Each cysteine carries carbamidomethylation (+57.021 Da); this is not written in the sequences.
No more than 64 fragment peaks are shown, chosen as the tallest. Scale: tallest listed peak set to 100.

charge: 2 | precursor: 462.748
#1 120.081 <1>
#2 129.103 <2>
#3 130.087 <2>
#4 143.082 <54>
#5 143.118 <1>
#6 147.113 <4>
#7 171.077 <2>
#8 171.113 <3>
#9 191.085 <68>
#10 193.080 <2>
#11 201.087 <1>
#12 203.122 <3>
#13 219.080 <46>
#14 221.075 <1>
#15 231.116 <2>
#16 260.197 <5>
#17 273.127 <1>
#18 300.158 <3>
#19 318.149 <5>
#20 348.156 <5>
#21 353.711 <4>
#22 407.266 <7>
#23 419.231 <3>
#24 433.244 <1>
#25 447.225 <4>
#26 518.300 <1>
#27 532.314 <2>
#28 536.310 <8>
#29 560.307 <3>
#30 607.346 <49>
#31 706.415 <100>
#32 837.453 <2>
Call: SMVAEFLK
Probability correct: 0.99
Formula: C42H69N9O12S | Bonds covered: 7 of 7 | Protein: Adenylyl cyclase-associated protein 2 (CAP2, P40123) | Residues: 55-62 | Species: Homo sapiens | Observed mass: 923.481 Da | Order taken from the database: none
Fragment matches:
#1 120.081 <1> [imm(F)]
#2 129.103 <2> [y1-H2O]
#3 130.087 <2> [y1-NH3]
#4 143.082 <54> [n/a]
#5 143.118 <1> [internal-VA-CO]
#6 147.113 <4> [y1]
#7 171.077 <2> [n/a]
#8 171.113 <3> [internal-VA]
#9 191.085 <68> [a2]
#10 193.080 <2> [n/a]
#11 201.087 <1> [internal-AE]
#12 203.122 <3> [internal-MV-CO]
#13 219.080 <46> [b2]
#14 221.075 <1> [n/a]
#15 231.116 <2> [internal-MV]
#16 260.197 <5> [y2]
#17 273.127 <1> [n/a]
#18 300.158 <3> [internal-VAE]
#19 318.149 <5> [b3]
#20 348.156 <5> [internal-AEF]
#21 353.711 <4> [y6++]
#22 407.266 <7> [y3]
#23 419.231 <3> [y7++]
#24 433.244 <1> [n/a]
#25 447.225 <4> [internal-VAEF]
#26 518.300 <1> [y4-H2O]
#27 532.314 <2> [n/a]
#28 536.310 <8> [y4]
#29 560.307 <3> [n/a]
#30 607.346 <49> [y5]
#31 706.415 <100> [y6]
#32 837.453 <2> [y7]

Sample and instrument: Sampled organism(s): Homo sapiens. Precursor fragmentation: HCD.